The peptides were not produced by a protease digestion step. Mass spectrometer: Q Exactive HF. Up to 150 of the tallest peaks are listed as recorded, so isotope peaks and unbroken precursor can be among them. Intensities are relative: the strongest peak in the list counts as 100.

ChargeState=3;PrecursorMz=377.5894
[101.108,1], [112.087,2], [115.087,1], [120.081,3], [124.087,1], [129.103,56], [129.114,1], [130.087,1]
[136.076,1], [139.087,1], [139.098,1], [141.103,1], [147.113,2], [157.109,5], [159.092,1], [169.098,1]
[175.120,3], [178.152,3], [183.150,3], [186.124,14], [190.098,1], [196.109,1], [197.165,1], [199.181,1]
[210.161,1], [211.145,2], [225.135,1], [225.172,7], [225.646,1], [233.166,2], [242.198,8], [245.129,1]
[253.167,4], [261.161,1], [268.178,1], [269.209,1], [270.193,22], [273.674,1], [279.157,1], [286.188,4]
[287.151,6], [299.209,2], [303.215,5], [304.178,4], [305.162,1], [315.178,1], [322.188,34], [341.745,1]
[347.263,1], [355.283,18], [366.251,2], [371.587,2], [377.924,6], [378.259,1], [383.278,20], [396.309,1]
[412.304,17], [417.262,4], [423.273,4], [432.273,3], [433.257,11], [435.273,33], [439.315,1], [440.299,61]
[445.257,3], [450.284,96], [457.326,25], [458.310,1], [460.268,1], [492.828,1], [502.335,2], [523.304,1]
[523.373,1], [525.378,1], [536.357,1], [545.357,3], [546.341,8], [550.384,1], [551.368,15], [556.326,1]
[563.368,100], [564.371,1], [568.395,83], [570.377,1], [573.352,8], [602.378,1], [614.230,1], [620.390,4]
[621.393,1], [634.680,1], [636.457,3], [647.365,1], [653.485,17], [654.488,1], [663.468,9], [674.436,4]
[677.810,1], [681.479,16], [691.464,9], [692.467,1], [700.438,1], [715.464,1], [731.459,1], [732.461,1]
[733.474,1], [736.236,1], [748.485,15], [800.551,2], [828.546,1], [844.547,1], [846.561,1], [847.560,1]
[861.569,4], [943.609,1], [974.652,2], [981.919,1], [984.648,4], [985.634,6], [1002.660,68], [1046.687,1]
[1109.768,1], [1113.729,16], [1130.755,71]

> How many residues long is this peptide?
The peptide has 9 residues.

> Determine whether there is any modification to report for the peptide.
Modifications to report: none.

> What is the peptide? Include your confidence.
RLLGKIFRK
ID confidence: 99%

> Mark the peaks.
147.11 = y1 | 303.22 = y2 | 450.28 = y3 | 225.65 = y3²⁺ | 563.37 = y4 | 691.46 = y5 | 748.49 = y6 | 861.57 = y7 | 974.65 = y8 | 270.19 = b2 | 383.28 = b3 | 440.30 = b4 | 568.40 = b5 | 681.48 = b6 | 828.55 = b7 | 984.65 = b8 | 492.83 = b8²⁺ | 129.10 = y1-H2O | 130.09 = y1-NH3 | 286.19 = y2-NH3 | 432.27 = y3-H2O | 433.26 = y3-NH3 | 545.36 = y4-H2O | 546.34 = y4-NH3 | 273.67 = y4-NH3²⁺ | 674.44 = y5-NH3 | 731.46 = y6-NH3 | 844.55 = y7-NH3 | 253.17 = b2-NH3 | 366.25 = b3-NH3 | 423.27 = b4-NH3 | 550.38 = b5-H2O | 551.37 = b5-NH3 | 663.47 = b6-H2O | 129.11 = a1 | 242.20 = a2 | 355.28 = a3 | 412.30 = a4 | 653.49 = a6 | 800.55 = a7 | 371.59 = p-H2O³⁺ | 1130.76 = p | 186.12 = internal-GK | 233.17 = internal-IF-CO | 261.16 = internal-IF | 299.21 = internal-LGK | 304.18 = internal-FR | 417.26 = internal-IFR | 101.11 = immonium K | 112.09 = immonium R-NH3 | 120.08 = immonium F | 564.37 = y4 iso1 | 654.49 = a6 iso1 | 692.47 = y5 iso1 | 732.46 = y6-NH3 iso1

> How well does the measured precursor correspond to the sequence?
The calculated m/z is 377.5889, so the error is +1.4 ppm.

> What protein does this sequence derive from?
Paraneoplastic antigen Ma2 (PNMA2, Q9UL42), residues 50 to 58.

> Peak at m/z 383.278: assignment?
m/z 383.278 is due to b3, that is, the first 3 residues (RLL), charge 1+.